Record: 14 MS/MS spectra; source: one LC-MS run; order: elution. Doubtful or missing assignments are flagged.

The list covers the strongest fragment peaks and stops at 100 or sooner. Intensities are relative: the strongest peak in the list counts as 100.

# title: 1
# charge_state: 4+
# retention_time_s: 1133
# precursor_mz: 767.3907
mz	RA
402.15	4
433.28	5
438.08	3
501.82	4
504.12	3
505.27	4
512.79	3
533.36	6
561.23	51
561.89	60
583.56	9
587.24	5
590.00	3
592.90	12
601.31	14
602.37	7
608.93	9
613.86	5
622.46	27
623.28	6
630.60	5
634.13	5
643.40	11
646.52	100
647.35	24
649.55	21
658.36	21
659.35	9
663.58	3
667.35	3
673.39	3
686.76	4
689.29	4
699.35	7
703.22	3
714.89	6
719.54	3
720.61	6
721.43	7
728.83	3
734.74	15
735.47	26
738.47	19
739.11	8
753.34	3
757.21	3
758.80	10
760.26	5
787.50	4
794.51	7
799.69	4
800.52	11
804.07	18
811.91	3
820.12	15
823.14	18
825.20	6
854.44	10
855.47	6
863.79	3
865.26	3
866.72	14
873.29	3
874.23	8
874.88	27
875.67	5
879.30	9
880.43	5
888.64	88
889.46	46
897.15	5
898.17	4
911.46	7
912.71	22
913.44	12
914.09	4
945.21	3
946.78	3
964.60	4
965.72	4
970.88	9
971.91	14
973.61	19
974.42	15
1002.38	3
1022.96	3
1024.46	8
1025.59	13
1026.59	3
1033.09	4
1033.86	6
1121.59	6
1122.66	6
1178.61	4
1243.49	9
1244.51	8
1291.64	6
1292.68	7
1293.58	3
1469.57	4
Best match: [+229.1629]-GDRGENGSP[+15.9949]GAPGAP[+15.9949]GHP[+15.9949]GPP[+15.9949]GPVGPAGK[+229.1629] [likely, 70%]
Marked peaks: 402.15 (b2), 433.28 (y2), 561.23 (y10 2+), 592.90 (b17 3+), 601.31 (y4), 602.37 (y4 isotope), 608.93 (y18 3+), 622.46 (b11 2+), 646.52 (y12 2+), 649.55 (b19 3+), 658.36 (y5), 659.35 (y5 isotope), 738.47 (b22 3+), 804.07 (b24 3+), 820.12 (b16 2+), 854.44 (y7), 855.47 (y7 isotope), 888.64 (b17 2+), 911.46 (y8), 912.71 (y18 2+), 973.61 (b19 2+), 1002.38 (b8), 1024.46 (y9), 1033.09 (y21 2+), 1121.59 (y10), 1178.61 (y11), 1243.49 (b11), 1244.51 (b11 isotope), 1291.64 (y12)

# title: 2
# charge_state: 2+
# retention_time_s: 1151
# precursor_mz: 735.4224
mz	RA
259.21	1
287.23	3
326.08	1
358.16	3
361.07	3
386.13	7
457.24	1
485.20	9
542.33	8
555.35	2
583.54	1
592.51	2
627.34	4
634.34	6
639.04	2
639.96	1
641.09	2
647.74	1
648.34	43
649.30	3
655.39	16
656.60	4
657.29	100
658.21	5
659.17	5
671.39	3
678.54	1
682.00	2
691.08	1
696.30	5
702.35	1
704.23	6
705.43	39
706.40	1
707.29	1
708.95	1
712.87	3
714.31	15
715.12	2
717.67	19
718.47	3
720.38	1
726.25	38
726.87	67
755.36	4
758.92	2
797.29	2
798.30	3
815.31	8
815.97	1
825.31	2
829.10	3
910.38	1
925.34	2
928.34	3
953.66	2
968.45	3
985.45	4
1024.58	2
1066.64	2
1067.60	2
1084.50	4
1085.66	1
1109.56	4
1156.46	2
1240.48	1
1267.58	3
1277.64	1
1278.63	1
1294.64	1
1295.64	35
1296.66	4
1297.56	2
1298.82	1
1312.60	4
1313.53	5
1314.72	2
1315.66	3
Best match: [+229.1629]-GVVGLP[+15.9949]GQRGER [likely, 75%]
Marked peaks: 287.23 (b1), 358.16 (a2), 361.07 (y3), 386.13 (b2), 485.20 (b3), 542.33 (b4), 648.34 (b11 2+), 655.39 (b5), 726.25 (p-H2O 2+), 798.30 (y7-NH3), 815.31 (y7), 928.34 (y8), 968.45 (y9-NH3), 985.45 (y9), 1084.50 (y10), 1085.66 (y10 isotope), 1109.56 (b9), 1295.64 (b11), 1296.66 (b11 isotope)

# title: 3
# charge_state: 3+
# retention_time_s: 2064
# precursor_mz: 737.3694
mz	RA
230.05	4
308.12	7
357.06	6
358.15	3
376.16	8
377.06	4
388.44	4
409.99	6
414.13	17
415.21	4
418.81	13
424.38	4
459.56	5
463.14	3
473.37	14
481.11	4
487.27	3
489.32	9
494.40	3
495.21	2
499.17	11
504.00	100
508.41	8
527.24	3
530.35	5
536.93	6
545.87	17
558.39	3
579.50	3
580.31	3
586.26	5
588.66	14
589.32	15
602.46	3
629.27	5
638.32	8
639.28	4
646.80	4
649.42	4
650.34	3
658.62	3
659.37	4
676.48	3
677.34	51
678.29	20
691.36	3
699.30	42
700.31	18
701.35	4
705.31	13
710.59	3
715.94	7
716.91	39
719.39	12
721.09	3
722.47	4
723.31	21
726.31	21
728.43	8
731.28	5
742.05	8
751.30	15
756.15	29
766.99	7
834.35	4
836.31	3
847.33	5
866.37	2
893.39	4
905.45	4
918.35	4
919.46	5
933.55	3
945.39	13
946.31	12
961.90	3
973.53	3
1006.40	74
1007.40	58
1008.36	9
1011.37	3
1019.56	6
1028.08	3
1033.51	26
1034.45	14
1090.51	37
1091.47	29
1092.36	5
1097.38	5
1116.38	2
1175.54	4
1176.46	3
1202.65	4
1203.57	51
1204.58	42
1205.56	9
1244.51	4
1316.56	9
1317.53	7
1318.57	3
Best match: [+229.1629]-GVSGFP[+15.9949]GADGIP[+15.9949]GHP[+15.9949]GQGGP[+15.9949]R [toss-up, 40%]
Marked peaks: 473.37 (b3), 504.00 (y10 2+), 545.87 (b10 2+), 589.32 (y12 2+), 646.80 (y13 2+), 677.34 (b5), 678.29 (b5 isotope), 700.31 (y7), 701.35 (y7 isotope), 756.15 (b14 2+), 847.33 (b7), 933.55 (b18 2+), 961.90 (b19 2+), 1033.51 (b9), 1034.45 (b9 isotope), 1090.51 (b10), 1091.47 (b10 isotope), 1203.57 (b11), 1204.58 (b11 isotope), 1316.56 (b12), 1317.53 (b12 isotope)

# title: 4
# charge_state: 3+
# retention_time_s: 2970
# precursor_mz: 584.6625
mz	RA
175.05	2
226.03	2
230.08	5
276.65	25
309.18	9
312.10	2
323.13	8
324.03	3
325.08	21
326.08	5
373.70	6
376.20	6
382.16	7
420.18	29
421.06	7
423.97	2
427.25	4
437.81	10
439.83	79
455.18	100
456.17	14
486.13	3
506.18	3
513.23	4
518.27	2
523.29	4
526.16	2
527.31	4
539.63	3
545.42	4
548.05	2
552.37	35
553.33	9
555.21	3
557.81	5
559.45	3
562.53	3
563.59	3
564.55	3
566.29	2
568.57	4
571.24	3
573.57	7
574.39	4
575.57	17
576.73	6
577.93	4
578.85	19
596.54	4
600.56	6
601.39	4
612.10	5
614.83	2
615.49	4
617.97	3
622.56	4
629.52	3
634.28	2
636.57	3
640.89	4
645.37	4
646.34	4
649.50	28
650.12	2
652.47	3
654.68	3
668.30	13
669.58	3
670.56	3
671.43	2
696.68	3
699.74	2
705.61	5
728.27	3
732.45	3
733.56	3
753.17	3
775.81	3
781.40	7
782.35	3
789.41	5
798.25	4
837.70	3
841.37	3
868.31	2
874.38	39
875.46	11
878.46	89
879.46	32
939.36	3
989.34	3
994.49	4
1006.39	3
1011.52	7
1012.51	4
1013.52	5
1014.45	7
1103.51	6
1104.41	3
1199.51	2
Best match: [+229.1629]-PGAPPPQPLDLQHR [near certain, 99%]
PTMs: a TMT 6/10/11-plex tag on the N-terminus
Elemental formula: C76[13C]4H127N22[15N]O21
Matched intensity: 61%
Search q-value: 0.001
Marked peaks: 175.05 (y1), 276.65 (b4 2+), 312.10 (y2), 325.08 (b5 2+), 437.81 (b7 2+), 439.83 (y7 2+), 455.18 (b3), 456.17 (b3 isotope), 552.37 (b4 or y9 2+), 578.85 (p-H2O 3+), 649.50 (y11 2+ or b5), 668.30 (y5), 781.40 (y6), 782.35 (y6 isotope), 874.38 (b7), 875.46 (b7 isotope), 878.46 (y7), 879.46 (y7 isotope), 1103.51 (y9), 1104.41 (y9 isotope), 1199.51 (b10)

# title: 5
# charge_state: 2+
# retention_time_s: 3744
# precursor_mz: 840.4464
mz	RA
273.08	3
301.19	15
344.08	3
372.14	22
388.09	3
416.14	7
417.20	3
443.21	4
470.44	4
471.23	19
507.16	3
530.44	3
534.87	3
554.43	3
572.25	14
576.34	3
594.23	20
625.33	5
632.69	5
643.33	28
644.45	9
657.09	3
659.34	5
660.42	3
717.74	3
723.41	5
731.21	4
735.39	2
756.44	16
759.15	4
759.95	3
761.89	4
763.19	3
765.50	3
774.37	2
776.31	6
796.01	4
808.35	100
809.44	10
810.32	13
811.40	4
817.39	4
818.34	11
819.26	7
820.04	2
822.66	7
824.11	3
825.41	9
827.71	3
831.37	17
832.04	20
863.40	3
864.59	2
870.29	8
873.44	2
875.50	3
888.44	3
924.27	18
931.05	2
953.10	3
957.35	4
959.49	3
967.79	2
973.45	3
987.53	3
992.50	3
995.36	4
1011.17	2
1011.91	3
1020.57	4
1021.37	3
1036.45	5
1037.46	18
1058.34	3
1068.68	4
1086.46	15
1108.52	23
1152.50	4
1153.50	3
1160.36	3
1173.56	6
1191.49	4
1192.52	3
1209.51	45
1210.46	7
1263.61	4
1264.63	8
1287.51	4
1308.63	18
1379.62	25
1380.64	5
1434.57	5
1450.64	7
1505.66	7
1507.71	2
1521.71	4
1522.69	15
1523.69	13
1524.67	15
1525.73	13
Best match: [+229.1629]-AAVTALNSESNFAR [near certain, 99%]
PTMs: a TMT 6/10/11-plex tag on the N-terminus
Elemental formula: C69[13C]4H119N20[15N]O24
Matched intensity: 47%
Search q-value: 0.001
Marked peaks: 273.08 (a1), 301.19 (b1), 372.14 (b2), 443.21 (a3), 471.23 (b3), 507.16 (y4), 572.25 (b4), 594.23 (y5), 625.33 (b5-H2O), 643.33 (b5), 644.45 (b5 isotope), 723.41 (y6), 756.44 (b6), 810.32 (y7), 811.40 (y7 isotope), 831.37 (p-H2O 2+), 924.27 (y8), 1037.46 (y9), 1086.46 (b9), 1108.52 (y10), 1173.56 (b10), 1191.49 (y11-H2O), 1209.51 (y11), 1210.46 (y11 isotope), 1308.63 (y12), 1379.62 (y13), 1380.64 (y13 isotope), 1505.66 (b13)

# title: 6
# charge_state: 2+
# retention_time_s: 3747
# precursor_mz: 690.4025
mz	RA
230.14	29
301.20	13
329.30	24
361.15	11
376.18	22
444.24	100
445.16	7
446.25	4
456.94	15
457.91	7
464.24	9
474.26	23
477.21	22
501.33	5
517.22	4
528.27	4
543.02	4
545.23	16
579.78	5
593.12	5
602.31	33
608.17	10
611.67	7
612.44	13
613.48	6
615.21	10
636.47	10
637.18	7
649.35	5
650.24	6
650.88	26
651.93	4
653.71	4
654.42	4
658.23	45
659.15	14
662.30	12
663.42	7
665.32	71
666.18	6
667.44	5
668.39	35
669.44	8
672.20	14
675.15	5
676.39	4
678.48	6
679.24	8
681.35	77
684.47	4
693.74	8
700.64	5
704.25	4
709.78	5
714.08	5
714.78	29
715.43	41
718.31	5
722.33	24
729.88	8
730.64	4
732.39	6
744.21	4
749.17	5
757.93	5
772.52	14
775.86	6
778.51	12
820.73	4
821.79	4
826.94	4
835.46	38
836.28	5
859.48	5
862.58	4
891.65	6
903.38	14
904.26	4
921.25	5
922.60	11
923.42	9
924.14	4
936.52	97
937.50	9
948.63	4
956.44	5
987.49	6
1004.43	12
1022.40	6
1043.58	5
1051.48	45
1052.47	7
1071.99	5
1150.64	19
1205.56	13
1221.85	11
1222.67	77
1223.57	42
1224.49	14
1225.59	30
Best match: [+229.1629]-VDTGIGMTK[+229.1629] [near certain, 99%]
PTMs: a TMT 6/10/11-plex tag on the N-terminus and a TMT 6/10/11-plex tag on K9
Elemental formula: C54[13C]8H108N12[15N]2O18S
Matched intensity: 46%
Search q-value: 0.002
Marked peaks: 301.20 (a1), 329.30 (b1), 376.18 (y1), 444.24 (b2), 445.16 (b2 isotope), 477.21 (y2), 545.23 (b3), 602.31 (b4), 665.32 (y4), 666.18 (y4 isotope), 681.35 (p-H2O 2+), 715.43 (b5), 772.52 (b6), 778.51 (y5), 835.46 (y6), 836.28 (y6 isotope), 903.38 (b7), 904.26 (b7 isotope), 936.52 (y7), 937.50 (y7 isotope), 1004.43 (b8), 1051.48 (y8), 1052.47 (y8 isotope)

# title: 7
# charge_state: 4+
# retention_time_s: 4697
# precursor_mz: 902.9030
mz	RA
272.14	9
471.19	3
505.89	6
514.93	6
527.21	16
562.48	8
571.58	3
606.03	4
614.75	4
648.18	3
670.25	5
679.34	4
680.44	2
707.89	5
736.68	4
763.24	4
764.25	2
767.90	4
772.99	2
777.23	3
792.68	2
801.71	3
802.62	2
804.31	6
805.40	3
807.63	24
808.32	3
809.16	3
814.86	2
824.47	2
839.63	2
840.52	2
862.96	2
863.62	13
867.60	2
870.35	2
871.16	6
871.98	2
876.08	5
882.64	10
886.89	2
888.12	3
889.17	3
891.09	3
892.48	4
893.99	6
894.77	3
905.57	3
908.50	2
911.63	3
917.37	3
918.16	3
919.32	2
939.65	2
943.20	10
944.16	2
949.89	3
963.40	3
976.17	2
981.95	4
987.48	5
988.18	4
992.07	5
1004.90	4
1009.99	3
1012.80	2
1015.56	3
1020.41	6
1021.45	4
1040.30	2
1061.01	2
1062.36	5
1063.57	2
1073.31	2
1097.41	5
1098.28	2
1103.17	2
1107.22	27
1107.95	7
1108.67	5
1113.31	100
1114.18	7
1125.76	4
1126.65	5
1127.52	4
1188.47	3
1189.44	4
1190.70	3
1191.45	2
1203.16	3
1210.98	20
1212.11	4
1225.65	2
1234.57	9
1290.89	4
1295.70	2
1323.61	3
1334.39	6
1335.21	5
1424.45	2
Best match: [+229.1629]-C[+57.0215]LPGFHSLSEGGC[+57.0215]RPC[+57.0215]TC[+57.0215]N[+0.9840]PAGSLDTC[+57.0215]DPR [toss-up, 50%] or [+229.1629]-C[+57.0215]LPGFHSLSEGGC[+57.0215]RPC[+57.0215]TC[+57.0215]NPAGSLDTC[+57.0215]DPR picked at isotope +1 [long shot, 35%]
Either deamidation, or the instrument picked a heavier isotope.
Marked peaks, assuming the first: 272.14 (y2), 648.18 (y5), 763.24 (y6), 764.25 (y6 isotope), 804.31 (b5), 805.40 (b5 isotope), 807.63 (b19 3+ or b13-H2O 2+), 863.62 (b21 3+), 882.64 (b22 3+), 943.20 (b15 2+), 963.40 (y8), 1020.41 (y9), 1021.45 (y9 isotope), 1107.22 (b28-H2O 3+), 1113.31 (b28 3+), 1188.47 (y11), 1210.98 (b19 2+), 1234.57 (y22 2+)

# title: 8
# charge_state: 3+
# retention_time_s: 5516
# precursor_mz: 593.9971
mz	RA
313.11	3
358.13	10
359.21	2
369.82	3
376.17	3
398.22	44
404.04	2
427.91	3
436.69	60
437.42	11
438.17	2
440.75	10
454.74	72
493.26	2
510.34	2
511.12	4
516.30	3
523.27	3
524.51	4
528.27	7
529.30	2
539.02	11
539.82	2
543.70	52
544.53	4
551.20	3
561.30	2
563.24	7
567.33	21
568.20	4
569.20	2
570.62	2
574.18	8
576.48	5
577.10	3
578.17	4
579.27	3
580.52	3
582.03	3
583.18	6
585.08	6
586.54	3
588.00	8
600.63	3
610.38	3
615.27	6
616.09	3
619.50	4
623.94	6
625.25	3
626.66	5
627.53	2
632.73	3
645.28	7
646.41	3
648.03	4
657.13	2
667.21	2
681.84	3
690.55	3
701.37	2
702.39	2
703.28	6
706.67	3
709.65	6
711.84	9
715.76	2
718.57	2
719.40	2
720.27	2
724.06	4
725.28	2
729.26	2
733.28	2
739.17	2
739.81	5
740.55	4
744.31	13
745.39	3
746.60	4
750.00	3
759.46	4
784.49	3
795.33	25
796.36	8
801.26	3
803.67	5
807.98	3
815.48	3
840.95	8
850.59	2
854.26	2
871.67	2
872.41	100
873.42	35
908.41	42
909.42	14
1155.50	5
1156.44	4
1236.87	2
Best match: [+229.1629]-GAP[+15.9949]GPP[+15.9949]GLP[+15.9949]GSVDLLR [likely, 70%]
Marked peaks: 358.13 (b2), 359.21 (b2 isotope), 398.22 (b7 2+), 436.69 (y8 2+), 454.74 (b8 2+), 493.26 (y9 2+), 516.30 (y4), 528.27 (b4), 529.30 (b4 isotope), 574.18 (b11-H2O 2+), 588.00 (p-H2O 3+), 615.27 (y5), 625.25 (b5), 711.84 (y14 2+), 720.27 (b6-H2O), 759.46 (y7), 795.33 (b7), 796.36 (b7 isotope), 872.41 (y8), 873.42 (y8 isotope), 908.41 (b8), 909.42 (b8 isotope), 1155.50 (y11), 1156.44 (y11 isotope)

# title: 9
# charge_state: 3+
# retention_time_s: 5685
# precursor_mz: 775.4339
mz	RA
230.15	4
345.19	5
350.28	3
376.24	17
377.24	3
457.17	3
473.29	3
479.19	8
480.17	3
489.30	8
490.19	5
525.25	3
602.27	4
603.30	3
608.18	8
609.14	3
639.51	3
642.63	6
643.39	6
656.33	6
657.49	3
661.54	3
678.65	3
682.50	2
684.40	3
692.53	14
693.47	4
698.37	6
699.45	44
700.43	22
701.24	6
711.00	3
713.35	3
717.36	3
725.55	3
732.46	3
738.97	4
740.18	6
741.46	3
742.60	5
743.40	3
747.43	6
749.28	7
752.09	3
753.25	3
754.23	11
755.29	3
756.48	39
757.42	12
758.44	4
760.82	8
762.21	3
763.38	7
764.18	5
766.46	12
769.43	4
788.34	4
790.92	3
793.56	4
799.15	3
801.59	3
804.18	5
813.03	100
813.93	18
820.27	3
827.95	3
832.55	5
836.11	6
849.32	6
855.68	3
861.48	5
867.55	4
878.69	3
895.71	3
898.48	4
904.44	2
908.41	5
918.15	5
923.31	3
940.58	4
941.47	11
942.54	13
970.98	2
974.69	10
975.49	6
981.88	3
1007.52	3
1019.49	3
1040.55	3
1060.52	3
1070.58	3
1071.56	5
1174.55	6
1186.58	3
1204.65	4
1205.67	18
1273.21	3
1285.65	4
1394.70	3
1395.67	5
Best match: [+229.1629]-HGAGVAM[+15.9949]DGQDVQLPLLK[+229.1629] picked at isotope +1 [very likely, 90%]
PTMs: a TMT 6/10/11-plex tag on the N-terminus, oxidation on M7 and a TMT 6/10/11-plex tag on K18
Elemental formula: C96[13C]8H173N25[15N]2O30S
Matched intensity: 40%
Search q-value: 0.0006
Marked peaks: 376.24 (y1), 377.24 (y1 isotope), 489.30 (y2), 602.27 (y3), 692.53 (b12 2+), 699.45 (y4), 700.43 (y4 isotope), 756.48 (b13 2+), 813.03 (b14 2+), 940.58 (y6), 941.47 (y16-H2O 2+), 974.69 (b17 2+)

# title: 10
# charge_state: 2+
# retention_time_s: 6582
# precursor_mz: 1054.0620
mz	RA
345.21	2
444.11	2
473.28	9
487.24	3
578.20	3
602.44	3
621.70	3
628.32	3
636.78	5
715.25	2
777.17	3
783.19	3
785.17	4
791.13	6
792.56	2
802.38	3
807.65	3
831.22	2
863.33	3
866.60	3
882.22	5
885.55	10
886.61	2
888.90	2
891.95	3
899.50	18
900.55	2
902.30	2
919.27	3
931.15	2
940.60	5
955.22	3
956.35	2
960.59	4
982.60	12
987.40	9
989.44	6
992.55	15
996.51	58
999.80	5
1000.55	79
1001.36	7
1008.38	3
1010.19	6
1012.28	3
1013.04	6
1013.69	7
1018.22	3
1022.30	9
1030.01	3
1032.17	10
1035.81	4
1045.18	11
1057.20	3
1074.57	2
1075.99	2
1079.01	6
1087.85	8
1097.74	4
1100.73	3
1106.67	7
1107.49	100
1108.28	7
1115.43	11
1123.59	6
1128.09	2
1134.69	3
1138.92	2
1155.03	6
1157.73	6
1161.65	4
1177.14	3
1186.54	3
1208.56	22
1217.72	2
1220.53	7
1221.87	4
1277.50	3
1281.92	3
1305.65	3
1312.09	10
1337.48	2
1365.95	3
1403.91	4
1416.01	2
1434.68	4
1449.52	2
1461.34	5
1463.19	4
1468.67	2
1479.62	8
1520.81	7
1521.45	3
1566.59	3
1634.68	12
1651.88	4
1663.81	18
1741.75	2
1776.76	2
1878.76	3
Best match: [+229.1629]-TLPSGC[+57.0215]FN[+0.9840]TPSIEK[+229.1629]P [near certain, 99%]
PTMs: a TMT 6/10/11-plex tag on the N-terminus, carbamidomethylation on C6, deamidation on N8 and a TMT 6/10/11-plex tag on K14
Elemental formula: C88[13C]8H153N19[15N]2O29S
Matched intensity: 55%
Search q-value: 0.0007
Marked peaks: 473.28 (y2), 602.44 (y3), 628.32 (b4), 802.38 (y5), 888.90 (y14 2+), 899.50 (y6), 900.55 (y6 isotope), 982.60 (y7-H2O), 992.55 (b7), 996.51 (b14 2+), 1000.55 (y7), 1001.36 (y7 isotope), 1045.18 (p-H2O 2+), 1107.49 (b8), 1115.43 (y8), 1208.56 (b9), 1305.65 (b10), 1479.62 (y11), 1634.68 (b13), 1663.81 (y13)

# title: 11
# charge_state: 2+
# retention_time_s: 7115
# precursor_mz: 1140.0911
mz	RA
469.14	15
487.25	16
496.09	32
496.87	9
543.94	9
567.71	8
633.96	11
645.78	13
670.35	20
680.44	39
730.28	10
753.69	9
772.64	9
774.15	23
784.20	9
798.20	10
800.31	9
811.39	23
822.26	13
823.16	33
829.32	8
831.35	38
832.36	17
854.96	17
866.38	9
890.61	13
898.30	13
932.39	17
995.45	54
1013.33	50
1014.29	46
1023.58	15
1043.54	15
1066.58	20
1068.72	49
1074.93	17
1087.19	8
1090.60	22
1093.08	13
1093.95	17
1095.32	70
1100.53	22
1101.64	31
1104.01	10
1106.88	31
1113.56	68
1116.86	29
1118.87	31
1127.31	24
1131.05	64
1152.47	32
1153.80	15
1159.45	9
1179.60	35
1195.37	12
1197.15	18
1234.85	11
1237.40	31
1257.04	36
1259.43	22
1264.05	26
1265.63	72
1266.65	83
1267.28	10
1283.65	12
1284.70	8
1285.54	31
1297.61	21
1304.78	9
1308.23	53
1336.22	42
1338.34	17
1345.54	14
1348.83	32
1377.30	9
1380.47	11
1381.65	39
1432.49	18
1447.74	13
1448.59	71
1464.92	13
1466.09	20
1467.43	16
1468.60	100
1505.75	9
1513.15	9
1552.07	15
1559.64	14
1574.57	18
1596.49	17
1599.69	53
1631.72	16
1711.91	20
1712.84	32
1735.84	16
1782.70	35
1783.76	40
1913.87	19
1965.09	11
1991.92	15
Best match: [+229.1629]-HEALMSDLSAYGSSIQALR picked at isotope +1 [likely, 65%] or [+229.1629]-HEALMSDLSAYGSSIQ[+0.9840]ALR [long shot, 35%]
Either deamidation, or the instrument picked a heavier isotope.
Marked peaks, assuming the first: 469.14 (y4-H2O), 487.25 (y4), 496.09 (b2), 670.35 (y6-NH3), 680.44 (b4), 774.15 (y7), 811.39 (b5), 831.35 (y8), 832.36 (y8 isotope), 898.30 (b6), 995.45 (b7-H2O), 1013.33 (b7), 1152.47 (y11), 1195.37 (b9-H2O), 1265.63 (y12), 1380.47 (y13), 1447.74 (b11), 1467.43 (y14), 1711.91 (y16), 1782.70 (y17), 1783.76 (y17 isotope)

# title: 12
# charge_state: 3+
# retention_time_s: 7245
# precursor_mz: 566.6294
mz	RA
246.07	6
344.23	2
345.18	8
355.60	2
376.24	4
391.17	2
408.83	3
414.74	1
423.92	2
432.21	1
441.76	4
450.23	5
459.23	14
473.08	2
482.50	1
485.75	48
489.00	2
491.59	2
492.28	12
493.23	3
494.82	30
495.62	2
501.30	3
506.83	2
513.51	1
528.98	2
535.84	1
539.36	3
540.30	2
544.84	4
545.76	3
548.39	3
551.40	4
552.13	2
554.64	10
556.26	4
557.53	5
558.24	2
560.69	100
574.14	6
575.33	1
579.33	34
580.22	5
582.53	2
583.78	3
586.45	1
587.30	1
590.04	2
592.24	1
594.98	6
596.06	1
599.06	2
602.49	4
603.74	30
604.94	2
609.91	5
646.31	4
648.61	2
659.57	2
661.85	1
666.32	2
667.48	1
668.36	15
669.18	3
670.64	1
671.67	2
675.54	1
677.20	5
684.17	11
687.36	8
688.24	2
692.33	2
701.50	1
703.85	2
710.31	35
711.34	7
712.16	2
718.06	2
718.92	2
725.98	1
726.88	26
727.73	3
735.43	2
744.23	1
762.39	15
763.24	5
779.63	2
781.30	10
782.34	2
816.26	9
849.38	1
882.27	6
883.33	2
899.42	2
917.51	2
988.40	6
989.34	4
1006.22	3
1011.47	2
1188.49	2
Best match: [+229.1629]-Q[+0.9840]QSLETAMSFVAR [very likely, 85%] or [+229.1629]-QQ[+0.9840]SLETAMSFVAR [long shot, 10%]
Positional isomers that this scan does not fully resolve.
PTMs: a TMT 6/10/11-plex tag on the N-terminus and deamidation on Q1
Elemental formula: C70[13C]4H121N18[15N]O24S
Matched intensity: 56%
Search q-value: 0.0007
Marked peaks, assuming the first: 246.07 (y2), 345.18 (y3), 355.60 (y6 2+), 441.76 (y8 2+), 459.23 (a2 or b6 2+), 485.75 (b7-H2O 2+), 492.28 (y4), 493.23 (y4 isotope), 494.82 (b7 2+), 556.26 (b3-H2O), 574.14 (b3), 575.33 (b3 isotope), 579.33 (y5), 580.22 (y5 isotope), 603.74 (b9 2+), 668.36 (b10-H2O 2+), 687.36 (b4), 688.24 (b4 isotope), 710.31 (y6), 711.34 (y6 isotope), 726.88 (b11 2+), 762.39 (b12 2+), 781.30 (y7), 782.34 (y7 isotope), 816.26 (b5), 882.27 (y8), 883.33 (y8 isotope), 988.40 (b7), 989.34 (b7 isotope)

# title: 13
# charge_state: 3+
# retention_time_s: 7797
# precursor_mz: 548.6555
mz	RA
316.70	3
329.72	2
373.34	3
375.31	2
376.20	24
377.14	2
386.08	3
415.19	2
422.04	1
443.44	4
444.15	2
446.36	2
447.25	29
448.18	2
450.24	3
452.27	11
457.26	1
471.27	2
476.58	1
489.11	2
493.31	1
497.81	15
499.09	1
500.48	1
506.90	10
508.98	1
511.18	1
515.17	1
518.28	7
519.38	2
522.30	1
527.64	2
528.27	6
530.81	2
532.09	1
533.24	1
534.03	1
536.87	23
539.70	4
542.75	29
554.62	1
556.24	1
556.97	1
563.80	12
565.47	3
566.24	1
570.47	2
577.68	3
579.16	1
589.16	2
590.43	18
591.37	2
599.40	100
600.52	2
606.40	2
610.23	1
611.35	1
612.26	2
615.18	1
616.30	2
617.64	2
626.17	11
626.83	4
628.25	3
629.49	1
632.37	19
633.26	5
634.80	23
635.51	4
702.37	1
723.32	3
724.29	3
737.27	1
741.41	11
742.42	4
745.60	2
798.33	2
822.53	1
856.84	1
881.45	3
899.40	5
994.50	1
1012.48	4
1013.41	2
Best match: QSLGELIGTLNAAK[+229.1629] [near certain, 99%]
PTMs: a TMT 6/10/11-plex tag on K14
Elemental formula: C69[13C]4H127N18[15N]O23
Matched intensity: 74%
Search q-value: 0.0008
Marked peaks: 316.70 (y4 2+), 373.34 (y5 2+), 376.20 (y1), 377.14 (y1 isotope), 386.08 (b4), 447.25 (y2), 448.18 (y2 isotope), 450.24 (b9 2+), 452.27 (y7 2+), 497.81 (b10-H2O 2+), 506.90 (b10 2+), 518.28 (y3), 519.38 (y3 isotope), 542.75 (p-H2O 3+), 563.80 (b11 2+), 565.47 (y9 2+), 590.43 (b12-H2O 2+), 599.40 (b12 2+), 628.25 (b6), 632.37 (y4), 633.26 (y4 isotope), 634.80 (b13 2+), 723.32 (b7-H2O), 741.41 (b7), 742.42 (b7 isotope), 798.33 (b8), 881.45 (b9-H2O), 899.40 (b9), 1012.48 (b10), 1013.41 (b10 isotope)

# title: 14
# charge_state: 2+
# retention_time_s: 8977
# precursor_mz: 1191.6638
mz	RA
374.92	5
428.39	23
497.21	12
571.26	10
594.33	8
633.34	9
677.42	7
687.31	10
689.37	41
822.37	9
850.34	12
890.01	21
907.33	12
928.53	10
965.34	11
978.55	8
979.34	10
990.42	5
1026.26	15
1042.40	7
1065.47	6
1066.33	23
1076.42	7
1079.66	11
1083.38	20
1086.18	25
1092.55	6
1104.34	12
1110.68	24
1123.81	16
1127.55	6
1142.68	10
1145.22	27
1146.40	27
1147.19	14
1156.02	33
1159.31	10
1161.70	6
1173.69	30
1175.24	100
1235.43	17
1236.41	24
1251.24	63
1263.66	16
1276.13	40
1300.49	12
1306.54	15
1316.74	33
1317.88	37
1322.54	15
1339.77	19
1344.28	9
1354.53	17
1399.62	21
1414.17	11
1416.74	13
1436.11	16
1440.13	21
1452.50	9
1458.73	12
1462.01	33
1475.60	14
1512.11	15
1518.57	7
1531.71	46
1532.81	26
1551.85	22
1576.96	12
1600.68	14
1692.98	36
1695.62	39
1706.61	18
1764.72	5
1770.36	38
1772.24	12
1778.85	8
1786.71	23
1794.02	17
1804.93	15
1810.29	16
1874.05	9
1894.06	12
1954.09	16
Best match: [+229.1629]-VVC[+57.0215]VYGGTGISEQIAELK[+229.1629] picked at isotope +1 [near certain, 98%]
PTMs: a TMT 6/10/11-plex tag on the N-terminus, carbamidomethylation on C3 and a TMT 6/10/11-plex tag on K18
Elemental formula: C100[13C]8H179N23[15N]2O32S
Matched intensity: 22%
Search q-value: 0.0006
Marked peaks: 428.39 (b2), 687.31 (b4), 689.37 (y4), 822.37 (a5), 850.34 (b5), 907.33 (b6), 1042.40 (y7-NH3), 1065.47 (b8), 1146.40 (y8), 1316.74 (y10), 1322.54 (b11), 1531.71 (y13), 1532.81 (y13 isotope), 1692.98 (b14), 1794.02 (y15), 1954.09 (y16)

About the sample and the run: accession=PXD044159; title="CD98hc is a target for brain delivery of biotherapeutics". Organism: Homo sapiens. The peptides result from digestion with trypsin. MS instrument: Orbitrap Fusion | fragmentation: CID. Fragments were measured at unit resolution, so match them within 0.5 m/z.